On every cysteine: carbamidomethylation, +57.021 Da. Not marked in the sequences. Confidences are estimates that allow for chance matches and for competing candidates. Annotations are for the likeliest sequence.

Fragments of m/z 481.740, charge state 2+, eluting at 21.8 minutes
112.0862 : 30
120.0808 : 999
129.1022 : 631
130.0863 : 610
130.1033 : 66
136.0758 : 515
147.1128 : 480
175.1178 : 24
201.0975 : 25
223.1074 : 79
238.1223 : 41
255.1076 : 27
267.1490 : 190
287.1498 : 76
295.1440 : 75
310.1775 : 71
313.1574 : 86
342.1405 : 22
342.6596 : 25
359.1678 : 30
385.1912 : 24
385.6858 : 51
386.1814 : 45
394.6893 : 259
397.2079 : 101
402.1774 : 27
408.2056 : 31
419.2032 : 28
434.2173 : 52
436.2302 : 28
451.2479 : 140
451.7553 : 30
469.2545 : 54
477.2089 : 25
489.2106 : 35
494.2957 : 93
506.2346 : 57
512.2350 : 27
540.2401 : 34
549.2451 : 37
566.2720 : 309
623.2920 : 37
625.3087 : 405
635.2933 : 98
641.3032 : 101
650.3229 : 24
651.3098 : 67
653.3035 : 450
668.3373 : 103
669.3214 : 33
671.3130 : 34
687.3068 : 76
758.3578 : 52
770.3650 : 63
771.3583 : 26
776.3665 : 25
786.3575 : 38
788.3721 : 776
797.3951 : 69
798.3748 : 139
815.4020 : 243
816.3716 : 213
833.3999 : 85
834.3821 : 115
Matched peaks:
imm. R-NH3	112.09
imm. F	120.08
y1-H2O	129.10
y1-NH3	130.09
imm. Y	136.08
y1	147.11
a2	267.15
b2	295.14
y2	310.18
RDS internal	359.17
y3	397.21
y6^2	408.21
FRD internal	419.20
b3-NH3	434.22
b3	451.25
FRDS internal	506.23
y4	512.24
b4-NH3	549.25
b4	566.27
a5	625.31
b5-H2O	635.29
y5-H2O	650.32
y5-NH3	651.31
b5	653.30
y5	668.34
a6	788.37
y6-H2O	797.40
y6-NH3	798.37
y6	815.40
b6	816.37
Possible peptides:
#1 FFRDSYK (prob. 99%)
Formula: C46H63N11O12; Intensity explained: 79%; Observed mass: 961.465 Da; Stretches of unproven order: none

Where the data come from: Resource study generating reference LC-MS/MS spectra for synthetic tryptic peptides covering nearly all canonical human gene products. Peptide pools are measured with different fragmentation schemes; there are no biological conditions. Sample details: run type: standard. Fragmentation | HCD. The sample consists of synthetic peptides.